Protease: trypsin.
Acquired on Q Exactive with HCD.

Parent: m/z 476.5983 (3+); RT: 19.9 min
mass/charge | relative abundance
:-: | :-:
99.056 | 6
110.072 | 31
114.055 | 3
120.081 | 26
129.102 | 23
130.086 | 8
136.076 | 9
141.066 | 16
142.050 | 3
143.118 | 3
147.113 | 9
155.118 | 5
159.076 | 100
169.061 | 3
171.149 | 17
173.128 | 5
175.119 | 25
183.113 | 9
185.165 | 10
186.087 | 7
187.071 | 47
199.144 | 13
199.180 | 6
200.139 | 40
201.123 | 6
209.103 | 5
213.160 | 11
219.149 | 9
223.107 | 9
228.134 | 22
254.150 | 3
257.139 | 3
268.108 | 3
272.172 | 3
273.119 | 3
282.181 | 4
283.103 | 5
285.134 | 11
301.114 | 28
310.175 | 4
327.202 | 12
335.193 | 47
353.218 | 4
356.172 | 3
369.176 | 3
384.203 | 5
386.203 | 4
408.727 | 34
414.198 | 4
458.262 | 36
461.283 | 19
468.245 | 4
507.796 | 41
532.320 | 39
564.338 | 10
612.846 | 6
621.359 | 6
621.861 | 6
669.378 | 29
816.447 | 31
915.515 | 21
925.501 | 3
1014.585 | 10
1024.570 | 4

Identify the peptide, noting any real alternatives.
{"DANIVVFHAGTKR": 0.99}

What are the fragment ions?
mz,ion
159.076,a(2)
187.071,b(2)
335.193,y(6)^2
507.796,y(9)^2
200.139,internal NI-28
532.320,y(5)
458.262,y(8)^2
408.727,y(7)^2
110.072,immonium H
816.447,y(7)
669.378,y(6)
301.114,b(3)
120.081,immonium F
175.119,y(1)
228.134,internal NI
915.515,y(8)
461.283,y(4)
171.149,internal VV-28
199.144,internal VV
327.202,internal NIV
213.160,internal IV
285.134,internal FH
1014.585,y(9)
185.165,internal IV-28
564.338,y(10)^2
186.087,internal AN
621.861,y(11)^2 iso1
612.846,y(11)-17^2
621.359,y(11)^2
384.203,internal VFH
283.103,b(3)-18
209.103,internal HA
386.203,a(4)
414.198,b(4)
169.061,b(2)-18
273.119,a(3)
257.139,internal FH-28
356.172,internal FHA

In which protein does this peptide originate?
Phosphoribosylamine--glycine ligase (purD, A3DEU8, Acetivibrio thermocellus), residues 357 to 369.

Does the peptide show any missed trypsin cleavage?
After K12; 1 in total.